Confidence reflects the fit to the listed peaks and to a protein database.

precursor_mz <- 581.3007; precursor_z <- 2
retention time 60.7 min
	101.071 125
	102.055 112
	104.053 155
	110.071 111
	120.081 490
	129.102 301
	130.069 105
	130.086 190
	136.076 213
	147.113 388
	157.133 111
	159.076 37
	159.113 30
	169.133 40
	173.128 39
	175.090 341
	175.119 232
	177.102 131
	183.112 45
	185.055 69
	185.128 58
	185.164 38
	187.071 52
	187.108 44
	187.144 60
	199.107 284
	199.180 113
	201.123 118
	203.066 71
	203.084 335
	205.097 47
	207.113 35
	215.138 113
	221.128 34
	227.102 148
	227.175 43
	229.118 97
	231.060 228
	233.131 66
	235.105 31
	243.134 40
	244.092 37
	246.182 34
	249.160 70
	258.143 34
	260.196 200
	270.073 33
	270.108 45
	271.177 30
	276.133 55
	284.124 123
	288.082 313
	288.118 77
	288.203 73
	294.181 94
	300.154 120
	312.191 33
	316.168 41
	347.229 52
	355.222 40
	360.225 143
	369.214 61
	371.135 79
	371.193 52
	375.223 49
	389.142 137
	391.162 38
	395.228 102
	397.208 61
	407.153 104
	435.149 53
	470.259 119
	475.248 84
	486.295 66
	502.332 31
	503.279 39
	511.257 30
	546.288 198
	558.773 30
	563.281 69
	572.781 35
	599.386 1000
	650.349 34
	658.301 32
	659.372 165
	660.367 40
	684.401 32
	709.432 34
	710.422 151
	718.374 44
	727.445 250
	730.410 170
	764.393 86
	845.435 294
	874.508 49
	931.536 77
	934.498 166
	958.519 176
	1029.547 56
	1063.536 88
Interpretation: DDGFQPTILR - confident
Modified residues: none; Formula: C51H80N14O17; Mass error: +3.7 ppm; Share of listed intensity explained: 31%; Cleavages seen: 7 of 9; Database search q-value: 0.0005; Stretches of unproven order: T7-I8
Fragment matches: 175.119 y1, 288.203 y2, 502.332 y4, 599.386 y5, 727.445 y6, 874.508 y7, 931.536 y8, 231.060 b2, 288.082 b3, 435.149 b4, 271.177 y2-NH3, 709.432 y6-H2O, 710.422 y6-NH3, 355.222 y6-H2O++, 270.073 b3-H2O, 203.066 a2, 407.153 a4, 572.781 parent-NH3++, 294.181 PTI-H2O internal, 312.191 PTI internal, 101.071 imm. Q, 120.081 imm. F

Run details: Material from Homo sapiens was analysed. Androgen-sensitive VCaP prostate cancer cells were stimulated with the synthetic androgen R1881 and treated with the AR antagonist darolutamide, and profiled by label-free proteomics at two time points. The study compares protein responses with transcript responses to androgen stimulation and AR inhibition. Conditions of this sample: strain: VCaP; material: prostate cancer cell line. Protease: trypsin. The mass spectrometer used was Q Exactive Plus, with HCD as the fragmentation method.